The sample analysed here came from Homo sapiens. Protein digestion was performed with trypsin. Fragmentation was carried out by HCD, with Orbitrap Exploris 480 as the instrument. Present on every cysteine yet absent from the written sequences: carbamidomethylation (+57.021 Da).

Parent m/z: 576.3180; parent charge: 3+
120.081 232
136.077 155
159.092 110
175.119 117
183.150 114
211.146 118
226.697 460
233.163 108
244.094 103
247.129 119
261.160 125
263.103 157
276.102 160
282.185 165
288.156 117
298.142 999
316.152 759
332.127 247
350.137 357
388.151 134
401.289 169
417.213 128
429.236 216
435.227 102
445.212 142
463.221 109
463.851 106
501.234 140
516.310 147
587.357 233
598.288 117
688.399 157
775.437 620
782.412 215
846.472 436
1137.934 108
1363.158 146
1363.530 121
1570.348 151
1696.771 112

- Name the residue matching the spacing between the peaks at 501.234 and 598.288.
  Gap: 97.054 | Match: proline (P) | Residue mass: 97.053

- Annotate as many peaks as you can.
  y7 (775.437), y8 (846.472), y5 (587.357), b8 (782.412), y3 (401.289), int PLA (282.185), y6 (688.399), y4 (516.310), b5 (501.234), b4 (388.151), y1 (175.119), b6 (598.288)

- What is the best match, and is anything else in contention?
  SGNELPLAVASTADLIR
Posterior probability: 99%

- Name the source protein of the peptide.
  Ribosomal biogenesis protein LAS1L (LAS1L, Q9Y4W2), residues 80 to 96.

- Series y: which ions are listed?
  y1, y3, y4, y5, y6, y7 and y8.

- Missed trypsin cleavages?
  Missed sites: 0.

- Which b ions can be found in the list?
  b4, b5, b6 and b8.